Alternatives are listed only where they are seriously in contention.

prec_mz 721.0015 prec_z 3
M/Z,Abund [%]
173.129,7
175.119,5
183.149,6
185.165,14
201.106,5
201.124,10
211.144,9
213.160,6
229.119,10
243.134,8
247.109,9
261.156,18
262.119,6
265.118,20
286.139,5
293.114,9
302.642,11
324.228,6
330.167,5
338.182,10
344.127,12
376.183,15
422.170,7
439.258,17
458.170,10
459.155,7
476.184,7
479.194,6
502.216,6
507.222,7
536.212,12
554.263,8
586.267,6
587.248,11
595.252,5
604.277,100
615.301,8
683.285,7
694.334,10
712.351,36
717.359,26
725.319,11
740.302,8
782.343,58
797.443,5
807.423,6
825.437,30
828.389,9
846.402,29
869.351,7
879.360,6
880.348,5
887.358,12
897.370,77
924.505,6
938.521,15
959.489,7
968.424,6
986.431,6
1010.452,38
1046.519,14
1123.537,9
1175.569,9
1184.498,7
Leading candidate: EYFGGFGEVESIELPMDNK - 99%
Mods: none
Elemental formula: C97H141N21O33S
Calculated mass: 2159.9721 Da
Precursor error: +4.9 ppm
Matched intensity: 52%
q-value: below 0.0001
Source protein: Heterogeneous nuclear ribonucleoprotein D0 (Hnrnpd, Q60668)
Location: 200-218
Species: Mus musculus
Neutral mass: 2159.983 Da
Matched peaks: 173.129 -> internal-SI-CO; 183.149 -> internal-LP-CO; 201.124 -> internal-SI; 211.144 -> internal-LP; 229.119 -> internal-EV; 243.134 -> internal-IE; 261.156 -> y2+; 262.119 -> internal-FGG; 265.118 -> a2+; 286.139 -> internal-GEV; 293.114 -> b2+; 302.642 -> y5++; 330.167 -> internal-ESI; 344.127 -> internal-PMD; 376.183 -> y3+; 422.170 -> b3-H2O+; 458.170 -> internal-PMDN; 479.194 -> b4-H2O+; 507.222 -> y4+; 536.212 -> b5-H2O+; 586.267 -> y5-H2O+; 587.248 -> y5-NH3+; 604.277 -> y5+; 683.285 -> b6-H2O+; 717.359 -> y6+; 740.302 -> b7-H2O+; 828.389 -> y7-H2O+; 846.402 -> y7+; 869.351 -> b8-H2O+; 887.358 -> b8+; 959.489 -> y8+; 968.424 -> b9-H2O+; 986.431 -> b9+; 1046.519 -> y9+; 1175.569 -> y10+; 1184.498 -> b11-H2O+
Probable second peptide in the scan: LVPLLDTGDIIIDGGNSEYR/3 at m/z 720.71, with 175.119 -> y1+; 213.160 -> b2+; 338.182 -> y2+; 725.319 -> y6+; 782.343 -> y7+; 897.370 -> y8+; 924.505 -> b9+; 1010.452 -> y9+; 1123.537 -> y10+

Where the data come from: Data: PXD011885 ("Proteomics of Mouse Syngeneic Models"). The origin of the sample is Mus musculus. The sample: strain: A20; tumor type: B cell lymphoma; extract: membrane-enriched fraction. The peptides come from proteins digested with trypsin. Precursors were fragmented using HCD; instrument: Q Exactive.